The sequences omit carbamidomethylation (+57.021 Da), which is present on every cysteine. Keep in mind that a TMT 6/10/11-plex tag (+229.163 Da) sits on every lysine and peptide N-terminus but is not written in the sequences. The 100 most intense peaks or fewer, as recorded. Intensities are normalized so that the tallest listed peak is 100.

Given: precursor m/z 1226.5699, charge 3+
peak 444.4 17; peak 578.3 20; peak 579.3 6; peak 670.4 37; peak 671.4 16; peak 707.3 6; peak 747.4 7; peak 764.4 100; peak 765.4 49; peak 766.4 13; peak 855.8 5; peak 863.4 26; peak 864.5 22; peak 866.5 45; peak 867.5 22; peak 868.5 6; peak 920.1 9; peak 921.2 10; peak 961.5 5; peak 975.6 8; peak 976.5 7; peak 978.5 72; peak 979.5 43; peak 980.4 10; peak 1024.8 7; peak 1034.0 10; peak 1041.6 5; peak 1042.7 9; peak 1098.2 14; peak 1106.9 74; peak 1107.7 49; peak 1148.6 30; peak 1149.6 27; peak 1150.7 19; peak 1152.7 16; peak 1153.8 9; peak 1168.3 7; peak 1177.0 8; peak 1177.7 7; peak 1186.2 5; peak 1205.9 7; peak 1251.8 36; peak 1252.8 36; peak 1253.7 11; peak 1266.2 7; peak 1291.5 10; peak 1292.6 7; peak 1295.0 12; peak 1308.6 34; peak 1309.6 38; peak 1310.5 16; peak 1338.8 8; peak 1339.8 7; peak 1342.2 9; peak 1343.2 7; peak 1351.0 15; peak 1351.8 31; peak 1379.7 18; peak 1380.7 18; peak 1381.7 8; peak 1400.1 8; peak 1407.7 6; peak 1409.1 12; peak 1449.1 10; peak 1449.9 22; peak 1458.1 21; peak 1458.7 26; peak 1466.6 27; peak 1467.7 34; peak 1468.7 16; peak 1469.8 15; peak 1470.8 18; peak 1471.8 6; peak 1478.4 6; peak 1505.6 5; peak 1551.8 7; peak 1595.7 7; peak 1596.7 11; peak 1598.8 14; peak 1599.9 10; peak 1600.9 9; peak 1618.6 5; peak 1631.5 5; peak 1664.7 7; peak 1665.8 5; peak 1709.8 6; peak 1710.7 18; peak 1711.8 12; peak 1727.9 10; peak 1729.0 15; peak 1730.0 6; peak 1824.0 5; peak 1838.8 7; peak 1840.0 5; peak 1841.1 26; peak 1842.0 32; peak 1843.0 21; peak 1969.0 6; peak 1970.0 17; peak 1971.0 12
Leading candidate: TLPEPVGTQVSMEEIQNESACGLDVGECENR (almost certain)
Modified residues: only the fixed ones; Elemental formula: C147[13C]4H246N41[15N]O58S3; Calculated mass: 3676.6858 Da; Precursor error: +0.6 ppm; Explained intensity: 56%; Protein match: Cip1-interacting zinc finger protein (CIZ1, Q9ULV3); Location: 504-534; Species: Homo sapiens; Observed mass: 3676.688 Da; Residues whose order the peaks leave open: T1-L2, P3-E4, P5-V6, G7-T8, M12-E13, G22-L23, C28-R31
Explained peaks: 578.3 [y4]; 707.3 [y5]; 764.4 [y6]; 863.4 [y7]; 978.5 [y8]; 1148.6 [y10]; 1308.6 [y11]; 1379.7 [y12]; 1466.6 [y13]; 1595.7 [y14]; 1709.8 [y15]; 444.4 [b2]; 670.4 [b4]; 866.5 [b6]; 1024.8 [b8]; 1152.7 [b9]; 1251.8 [b10]; 1338.8 [b11]; 1598.8 [b13]; 1727.9 [b14]; 1841.1 [b15]; 921.2 [b15²⁺]; 1969.0 [b16]; 1106.9 [b18²⁺]; 1351.0 [b23²⁺]; 1458.1 [b25²⁺]; 747.4 [y6-NH3]; 961.5 [y8-NH3]; 1291.5 [y11-NH3]; 1824.0 [b15-NH3]; 579.3 [y4 isotope]; 671.4 [b4 isotope]; 765.4 [y6 isotope]; 867.5 [b6 isotope]; 979.5 [y8 isotope]; 1149.6 [y10 isotope]; 1153.8 [b9 isotope]; 1292.6 [y11-NH3 isotope]; 1339.8 [b11 isotope]; 1380.7 [y12 isotope]; 1599.9 [b13 isotope]; 1842.0 [b15 isotope]

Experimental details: Species of origin: Homo sapiens. Experimental condition: run type: fraction series; strain: Jurkat; material: cells; health: T-cell acute lymphoblastic leukemia cell line; time: 4 hours; tmt channels: vehicle (DMSO) x3, ALV1 1 µM, ALV2 1 µM; fraction: 22. The protease here was trypsin. Instrument: Orbitrap Fusion Lumos; fragmentation: CID. MS2 resolution: low (0.5 m/z tolerance).